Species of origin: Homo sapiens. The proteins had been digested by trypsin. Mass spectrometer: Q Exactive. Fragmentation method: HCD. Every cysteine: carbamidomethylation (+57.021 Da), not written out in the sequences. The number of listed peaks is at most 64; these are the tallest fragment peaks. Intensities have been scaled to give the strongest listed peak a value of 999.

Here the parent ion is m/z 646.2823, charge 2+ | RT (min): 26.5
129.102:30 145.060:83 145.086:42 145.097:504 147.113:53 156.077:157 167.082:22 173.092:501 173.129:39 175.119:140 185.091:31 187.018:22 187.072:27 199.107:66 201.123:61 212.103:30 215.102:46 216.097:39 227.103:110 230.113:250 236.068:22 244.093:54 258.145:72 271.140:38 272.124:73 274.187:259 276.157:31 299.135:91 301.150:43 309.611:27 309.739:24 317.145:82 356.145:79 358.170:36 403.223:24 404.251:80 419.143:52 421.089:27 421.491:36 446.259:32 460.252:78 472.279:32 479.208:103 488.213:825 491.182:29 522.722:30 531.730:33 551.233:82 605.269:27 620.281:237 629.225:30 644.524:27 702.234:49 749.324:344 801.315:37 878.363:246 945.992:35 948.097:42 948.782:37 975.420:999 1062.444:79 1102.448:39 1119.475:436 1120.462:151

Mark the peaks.
m/z 175.119: y1+ +R
m/z 274.187: y2+ +V
m/z 460.252: y4+ +GE
m/z 620.281: y5+ +C
m/z 749.324: y6+ +E
m/z 878.363: y7+ +E
m/z 975.420: y8+ +P
m/z 488.213: y8++
m/z 1062.444: y9+ +S
m/z 531.730: y9++
m/z 1119.475: y10+ +G
m/z 173.092: b2+ +TA
m/z 230.113: b3+ +G
m/z 317.145: b4+ +S
m/z 479.208: y8-H2O++
m/z 522.722: y9-H2O++
m/z 1102.448: y10-NH3+
m/z 551.233: y10-H2O++
m/z 212.103: b3-H2O+
m/z 299.135: b4-H2O+
m/z 145.097: a2+
m/z 145.060: internal GS
m/z 167.082: internal SP-H2O
m/z 185.091: internal SP
m/z 187.072: internal GE
m/z 199.107: internal PE-CO
m/z 216.097: internal AGS
m/z 227.103: internal PE
m/z 356.145: internal PEE

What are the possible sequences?
TAGSPEECGEVR (99%)

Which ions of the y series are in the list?
y1, y2, y4, y5, y6, y7, y8, y9 and y10.